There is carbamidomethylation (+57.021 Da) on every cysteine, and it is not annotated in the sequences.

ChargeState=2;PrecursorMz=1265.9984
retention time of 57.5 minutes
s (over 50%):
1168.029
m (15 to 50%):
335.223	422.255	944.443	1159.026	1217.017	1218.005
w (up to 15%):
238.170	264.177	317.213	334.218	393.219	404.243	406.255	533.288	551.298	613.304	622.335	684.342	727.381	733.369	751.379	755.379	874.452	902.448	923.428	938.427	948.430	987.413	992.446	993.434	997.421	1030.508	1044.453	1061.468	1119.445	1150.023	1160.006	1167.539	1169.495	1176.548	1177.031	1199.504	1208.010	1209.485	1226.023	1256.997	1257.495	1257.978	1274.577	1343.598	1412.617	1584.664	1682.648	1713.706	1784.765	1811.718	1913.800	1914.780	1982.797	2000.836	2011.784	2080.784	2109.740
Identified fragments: y2 238.17, b2 264.18, y3-H2O 317.21, y3 335.22, b3 393.22, y4-H2O 404.24, y4 422.26, y5-H2O 533.29, y5 551.30, b5 613.30, y6 622.34, b6 684.34, a7 727.38, y7-H2O 733.37, y7 751.38, b7 755.38, a8 874.45, b8 902.45, y9 923.43, y10-H3PO4 992.45, b9 1030.51, prec-H3PO4++ 1217.02, prec-H2O++ 1257.00, prec-NH3++ 1257.50, b11 1274.58, b12-H3PO4 1343.60, b15-H3PO4 1682.65, b18-H3PO4 2011.78, b18 2109.74
Rank 1: R[Label:13C(6)]TEGYAAFQEDS[Phospho]S[Phospho]GDEAESPSK[Label:2H(4)]
How sure: firm, 99%
Mods: a heavy SILAC label on R1, phosphorylation on S12, phosphorylation on S13 and a SILAC label on K22
Calculated monoisotopic mass: 2529.9819 Da
Intensity explained: 43%
Cleavages seen: 15 of 21
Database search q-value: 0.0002
From protein: RalA-binding protein 1 (RALBP1, Q15311)
Protein positions: 81-102
Species: Homo sapiens
Precursor neutral mass: 2529.982 Da
Order taken from the database: R1-T2, G4-Y5, E10-D11, G14-D15, S21-K22

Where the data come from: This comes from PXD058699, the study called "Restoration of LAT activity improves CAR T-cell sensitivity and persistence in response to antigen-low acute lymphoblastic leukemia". Derived from Homo sapiens. The study asks why CD22BBz CAR T-cells respond poorly to antigen-low leukemia, using SILAC phosphoproteomics. CD22BBz CAR Jurkat cells were co-incubated for 15 minutes with NALM6 cells expressing wild-type or low CD22. Heavy and light CAR-Jurkat cells were mixed per replicate, with label-flip in two of four replicates. Enzyme: trypsin. Fragmentation was carried out by HCD, with Q Exactive HF-X as the instrument.